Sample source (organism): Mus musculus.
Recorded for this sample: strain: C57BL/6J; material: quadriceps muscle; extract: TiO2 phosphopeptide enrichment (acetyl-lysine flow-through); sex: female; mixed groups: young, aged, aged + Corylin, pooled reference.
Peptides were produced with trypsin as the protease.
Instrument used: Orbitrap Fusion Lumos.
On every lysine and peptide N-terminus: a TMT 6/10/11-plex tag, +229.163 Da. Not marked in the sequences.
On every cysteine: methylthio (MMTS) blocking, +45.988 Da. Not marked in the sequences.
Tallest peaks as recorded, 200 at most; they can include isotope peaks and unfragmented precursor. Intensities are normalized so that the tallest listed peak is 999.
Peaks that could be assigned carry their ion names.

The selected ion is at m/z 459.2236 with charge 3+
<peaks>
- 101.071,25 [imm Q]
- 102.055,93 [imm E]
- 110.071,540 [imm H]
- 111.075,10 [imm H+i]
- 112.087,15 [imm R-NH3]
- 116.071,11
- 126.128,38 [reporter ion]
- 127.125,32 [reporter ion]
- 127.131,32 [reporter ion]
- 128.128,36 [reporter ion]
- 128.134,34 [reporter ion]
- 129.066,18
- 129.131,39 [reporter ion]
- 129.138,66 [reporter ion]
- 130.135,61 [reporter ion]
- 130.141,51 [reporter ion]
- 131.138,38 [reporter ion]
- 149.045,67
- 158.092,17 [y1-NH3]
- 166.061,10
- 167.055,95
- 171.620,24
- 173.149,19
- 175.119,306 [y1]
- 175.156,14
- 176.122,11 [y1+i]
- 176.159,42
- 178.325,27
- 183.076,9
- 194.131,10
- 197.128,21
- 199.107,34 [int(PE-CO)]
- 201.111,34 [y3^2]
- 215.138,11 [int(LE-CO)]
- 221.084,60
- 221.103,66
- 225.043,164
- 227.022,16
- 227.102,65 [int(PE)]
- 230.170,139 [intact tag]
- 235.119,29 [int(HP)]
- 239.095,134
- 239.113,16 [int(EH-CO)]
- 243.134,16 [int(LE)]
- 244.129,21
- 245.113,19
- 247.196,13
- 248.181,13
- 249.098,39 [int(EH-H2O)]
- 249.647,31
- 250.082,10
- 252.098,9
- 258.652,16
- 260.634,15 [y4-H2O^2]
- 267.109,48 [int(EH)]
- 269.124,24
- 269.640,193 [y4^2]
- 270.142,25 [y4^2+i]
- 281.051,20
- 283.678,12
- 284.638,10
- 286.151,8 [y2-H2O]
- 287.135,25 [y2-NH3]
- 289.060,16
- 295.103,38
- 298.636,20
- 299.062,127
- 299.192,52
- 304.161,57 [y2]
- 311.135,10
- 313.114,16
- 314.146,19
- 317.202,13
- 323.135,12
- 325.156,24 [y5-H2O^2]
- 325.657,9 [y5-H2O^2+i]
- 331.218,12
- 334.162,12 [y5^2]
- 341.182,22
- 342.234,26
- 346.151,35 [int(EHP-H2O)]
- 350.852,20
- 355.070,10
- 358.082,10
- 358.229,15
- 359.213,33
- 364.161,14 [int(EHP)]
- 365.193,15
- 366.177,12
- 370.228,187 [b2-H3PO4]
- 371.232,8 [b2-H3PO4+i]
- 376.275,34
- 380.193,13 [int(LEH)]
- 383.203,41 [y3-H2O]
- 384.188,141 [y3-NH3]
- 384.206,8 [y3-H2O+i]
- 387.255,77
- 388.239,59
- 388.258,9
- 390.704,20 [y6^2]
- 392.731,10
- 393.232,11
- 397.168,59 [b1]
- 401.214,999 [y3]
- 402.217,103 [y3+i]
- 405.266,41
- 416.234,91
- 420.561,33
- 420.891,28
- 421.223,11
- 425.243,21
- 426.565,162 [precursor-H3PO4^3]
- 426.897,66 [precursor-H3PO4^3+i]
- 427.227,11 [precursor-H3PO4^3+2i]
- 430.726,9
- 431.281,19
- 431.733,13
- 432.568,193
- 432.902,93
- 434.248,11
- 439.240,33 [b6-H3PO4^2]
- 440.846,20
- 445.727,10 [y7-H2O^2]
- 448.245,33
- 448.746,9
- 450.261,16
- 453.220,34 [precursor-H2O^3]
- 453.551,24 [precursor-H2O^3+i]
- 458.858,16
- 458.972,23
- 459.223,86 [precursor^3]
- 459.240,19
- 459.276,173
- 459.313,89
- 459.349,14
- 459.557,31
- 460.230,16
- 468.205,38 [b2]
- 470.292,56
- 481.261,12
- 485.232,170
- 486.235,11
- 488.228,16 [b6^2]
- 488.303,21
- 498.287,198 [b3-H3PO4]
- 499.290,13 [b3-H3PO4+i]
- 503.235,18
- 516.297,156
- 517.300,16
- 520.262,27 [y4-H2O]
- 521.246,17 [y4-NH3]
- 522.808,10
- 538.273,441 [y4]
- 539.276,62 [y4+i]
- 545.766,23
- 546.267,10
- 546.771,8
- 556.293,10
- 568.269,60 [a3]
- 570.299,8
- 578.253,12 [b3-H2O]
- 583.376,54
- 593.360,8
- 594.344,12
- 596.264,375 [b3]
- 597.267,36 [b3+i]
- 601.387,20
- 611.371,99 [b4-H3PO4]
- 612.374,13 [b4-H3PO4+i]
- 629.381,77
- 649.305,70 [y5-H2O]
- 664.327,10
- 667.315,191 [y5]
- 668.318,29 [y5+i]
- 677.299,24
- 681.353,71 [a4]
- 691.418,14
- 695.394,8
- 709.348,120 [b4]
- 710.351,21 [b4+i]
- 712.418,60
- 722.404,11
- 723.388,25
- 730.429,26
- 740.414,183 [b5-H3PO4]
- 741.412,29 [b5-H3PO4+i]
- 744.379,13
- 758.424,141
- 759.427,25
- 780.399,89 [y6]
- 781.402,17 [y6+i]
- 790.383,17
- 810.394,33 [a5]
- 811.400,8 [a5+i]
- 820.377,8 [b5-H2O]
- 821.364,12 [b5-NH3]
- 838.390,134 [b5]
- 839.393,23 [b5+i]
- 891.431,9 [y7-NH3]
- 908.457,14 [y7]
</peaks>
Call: S[Phospho]AQLEHPER - 99%
Chemical formula: C52[13C]4H92N16[15N]O21P
Calculated mass: 1374.6496 Da
Matched intensity: 64%
Backbone bonds with an ion: 8 of 8
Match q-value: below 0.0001
Precursor neutral mass: 1374.649 Da